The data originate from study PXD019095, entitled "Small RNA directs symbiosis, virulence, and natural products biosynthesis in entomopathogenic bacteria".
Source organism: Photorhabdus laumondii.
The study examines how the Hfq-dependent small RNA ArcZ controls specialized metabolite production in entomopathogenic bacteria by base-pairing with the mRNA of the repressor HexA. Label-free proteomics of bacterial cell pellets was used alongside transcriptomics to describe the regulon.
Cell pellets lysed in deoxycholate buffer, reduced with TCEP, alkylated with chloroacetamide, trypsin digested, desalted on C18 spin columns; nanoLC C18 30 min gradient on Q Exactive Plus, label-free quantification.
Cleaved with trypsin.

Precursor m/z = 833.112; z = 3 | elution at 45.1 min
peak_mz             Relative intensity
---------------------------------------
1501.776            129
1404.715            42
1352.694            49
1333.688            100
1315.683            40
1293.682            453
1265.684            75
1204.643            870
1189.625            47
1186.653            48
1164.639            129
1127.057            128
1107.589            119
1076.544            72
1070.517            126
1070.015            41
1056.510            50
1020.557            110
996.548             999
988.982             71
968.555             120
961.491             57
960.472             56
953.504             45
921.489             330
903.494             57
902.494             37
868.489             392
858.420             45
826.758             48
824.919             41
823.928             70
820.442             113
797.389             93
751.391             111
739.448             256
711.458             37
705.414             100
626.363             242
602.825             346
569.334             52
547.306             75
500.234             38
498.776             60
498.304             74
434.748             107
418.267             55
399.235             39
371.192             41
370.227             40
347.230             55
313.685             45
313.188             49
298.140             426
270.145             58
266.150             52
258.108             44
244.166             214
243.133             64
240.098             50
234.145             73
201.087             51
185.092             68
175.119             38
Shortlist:
1) RLEVQLEQPAEPSVTDSSLALSK, very strong
Molecular formula: C107H181N29O39 | Theoretical neutral mass: 2496.3071 Da | Source protein: Lipopolysaccharide assembly protein A (lapA, A0A6L9JPP3) | Precursor neutral mass: 2496.314 Da | Order taken from the database: R1-E3, S17-L19, S22-K23
Marked peaks: y2 = 234.145, y3 = 347.230, y4 = 418.267, y7 = 705.414, y8 = 820.442, y9 = 921.489, y10 = 1020.557, y11 = 1107.589, y12 = 1204.643, y12 2+ = 602.825, y13 = 1333.688, y14 = 1404.715, y15 = 1501.776, y15 2+ = 751.391, b3 = 399.235, b4 = 498.304, b5 = 626.363, b5 2+ = 313.685, b6 = 739.448, b6 2+ = 370.227, b7 = 868.489, b7 2+ = 434.748, b8 = 996.548, b8 2+ = 498.776, b9 2+ = 547.306, b10 = 1164.639, b11 = 1293.682, y13-H2O = 1315.683, a6 = 711.458, a8 = 968.555, a11 = 1265.684, int(PS) = 185.092, int(AE) = 201.087, int(EQ-H2O) = 240.098, int(LE) = 243.133, int(EQ) = 258.108, int(PAE) = 298.140, int(QLE) = 371.192, int(PSVTD) = 500.234